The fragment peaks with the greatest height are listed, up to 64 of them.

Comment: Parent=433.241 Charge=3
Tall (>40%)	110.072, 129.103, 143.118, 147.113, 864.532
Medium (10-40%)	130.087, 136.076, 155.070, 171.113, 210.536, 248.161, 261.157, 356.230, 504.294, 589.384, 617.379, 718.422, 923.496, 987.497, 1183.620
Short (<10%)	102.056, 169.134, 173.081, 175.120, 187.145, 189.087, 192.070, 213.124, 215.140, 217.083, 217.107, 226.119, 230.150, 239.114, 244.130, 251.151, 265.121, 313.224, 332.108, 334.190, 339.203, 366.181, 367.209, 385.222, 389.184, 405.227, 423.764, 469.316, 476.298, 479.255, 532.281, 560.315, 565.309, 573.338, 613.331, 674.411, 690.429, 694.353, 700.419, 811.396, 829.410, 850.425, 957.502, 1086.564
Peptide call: KGLGISEDLHTK
Posterior probability: 0.99
PTMs: none; Chemical formula: C56H96N16O19; Monoisotopic mass: 1296.7038 Da; Intensity explained: 34%; Cleavages seen: 6 of 11; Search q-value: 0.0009; Protein: Uncharacterized ABC transporter ATP-binding protein YkpA (ykpA, O31716); Precursor neutral mass: 1296.701 Da; Termini: one end was not made by the enzyme; Order not shown by the fragments: K1-G4, S6-E7, D8-L9
Identified fragments: 102.056 (immonium E) | 110.072 (immonium H) | 129.103 (y(1)-H2O) | 130.087 (y(1)-NH3) | 147.113 (y(1)) | 230.150 (y(2)-H2O) | 248.161 (y(2)) | 332.108 (internal SED) | 334.190 (b(7)-H2O 2+) | 339.203 (b(4)-NH3) | 356.230 (b(4)) | 366.181 (internal DLH) | 367.209 (y(3)-H2O) | 385.222 (y(3)) | 469.316 (b(5)) | 613.331 (y(5)) | 811.396 (y(7)-H2O) | 829.410 (y(7))

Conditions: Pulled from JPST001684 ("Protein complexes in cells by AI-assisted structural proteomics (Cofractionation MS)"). This one is from Bacillus subtilis subsp. subtilis str. 168. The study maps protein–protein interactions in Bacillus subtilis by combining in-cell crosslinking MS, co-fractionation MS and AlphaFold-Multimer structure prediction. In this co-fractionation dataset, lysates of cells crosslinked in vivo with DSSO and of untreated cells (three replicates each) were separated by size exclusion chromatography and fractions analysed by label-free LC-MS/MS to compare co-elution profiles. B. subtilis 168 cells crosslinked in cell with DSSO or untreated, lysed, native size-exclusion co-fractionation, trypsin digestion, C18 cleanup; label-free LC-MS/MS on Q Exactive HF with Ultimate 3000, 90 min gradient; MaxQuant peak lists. Sample details: strain: 168. Digestion of the proteins employed trypsin.